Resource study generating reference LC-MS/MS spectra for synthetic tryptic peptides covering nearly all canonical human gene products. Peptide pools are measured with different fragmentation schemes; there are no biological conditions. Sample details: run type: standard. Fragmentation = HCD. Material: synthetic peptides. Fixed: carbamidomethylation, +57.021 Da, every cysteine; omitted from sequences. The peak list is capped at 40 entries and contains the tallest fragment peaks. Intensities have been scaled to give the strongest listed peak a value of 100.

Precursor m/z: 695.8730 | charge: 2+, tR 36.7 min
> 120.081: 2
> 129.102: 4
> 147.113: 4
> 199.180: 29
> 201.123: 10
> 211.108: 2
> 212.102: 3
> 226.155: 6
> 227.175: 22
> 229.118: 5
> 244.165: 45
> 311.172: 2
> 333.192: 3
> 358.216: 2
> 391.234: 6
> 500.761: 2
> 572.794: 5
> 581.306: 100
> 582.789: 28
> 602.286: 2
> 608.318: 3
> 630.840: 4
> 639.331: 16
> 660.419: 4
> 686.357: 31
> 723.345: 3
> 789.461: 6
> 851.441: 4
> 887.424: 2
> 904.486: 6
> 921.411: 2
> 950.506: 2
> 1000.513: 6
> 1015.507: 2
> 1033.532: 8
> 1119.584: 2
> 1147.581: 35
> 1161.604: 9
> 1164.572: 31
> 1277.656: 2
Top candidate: IIMEDERIFPK (99%)
Modified residues: none; Elemental formula: C63H103N15O18S; Calculated mass: 1389.7326 Da; Error: -0.8 ppm; Explained intensity: 59%; Bonds covered: 10 of 10; Neutral mass: 1389.731 Da; Residues whose order the peaks leave open: none
What each peak is: 120.08 [F immonium] | 129.10 [y1-18] | 147.11 [y1] | 199.18 [a2] | 226.16 [y2-18] | 227.18 [b2] | 244.17 [y2] | 358.22 [b3] | 391.23 [y3] | 500.76 [b8^2] | 582.79 [y9^2] | 602.29 [b5] | 639.33 [y10^2] | 660.42 [y5] | 789.46 [y6] | 887.42 [b7] | 904.49 [y7] | 1000.51 [b8] | 1033.53 [y8] | 1119.58 [a9] | 1147.58 [b9] | 1164.57 [y9] | 1277.66 [y10]
Probable co-eluting peptide: EVPNVKDFQWK/2 at m/z 695.36, with 229.12 [b2] | 333.19 [y2] | 608.32 [y4] | 723.35 [y5] | 851.44 [y6] | 950.51 [y7] | 1161.60 [y9]